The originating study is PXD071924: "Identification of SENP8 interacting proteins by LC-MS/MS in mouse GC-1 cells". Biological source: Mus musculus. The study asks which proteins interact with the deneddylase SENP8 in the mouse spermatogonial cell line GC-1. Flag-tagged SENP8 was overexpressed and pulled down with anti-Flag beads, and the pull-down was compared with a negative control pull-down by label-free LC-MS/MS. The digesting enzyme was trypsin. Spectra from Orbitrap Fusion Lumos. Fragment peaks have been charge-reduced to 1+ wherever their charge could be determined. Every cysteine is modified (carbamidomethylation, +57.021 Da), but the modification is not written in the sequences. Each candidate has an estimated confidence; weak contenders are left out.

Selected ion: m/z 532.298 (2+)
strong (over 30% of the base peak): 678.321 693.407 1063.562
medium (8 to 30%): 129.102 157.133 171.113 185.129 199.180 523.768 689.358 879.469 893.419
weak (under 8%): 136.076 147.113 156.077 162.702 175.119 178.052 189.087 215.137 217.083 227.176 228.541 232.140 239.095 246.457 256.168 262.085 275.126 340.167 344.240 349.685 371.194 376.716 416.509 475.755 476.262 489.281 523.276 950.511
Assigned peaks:
y6: 693.407
b2: 185.129
y8: 879.469
a2: 157.133
y1-H2O: 129.102
y9: 950.511
b3: 256.168
y1: 147.113
b4: 371.194
internal-PLQH: 476.262
y9++: 475.755
Candidate sequences:
- LAADPLQHAK - 0.98
PTMs: none; Monoisotopic mass: 1062.5822 Da; Explained intensity: 35%; Cleavages seen: 5 of 9; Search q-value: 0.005; From protein: Nesprin-2 (Syne2, Q6ZWQ0)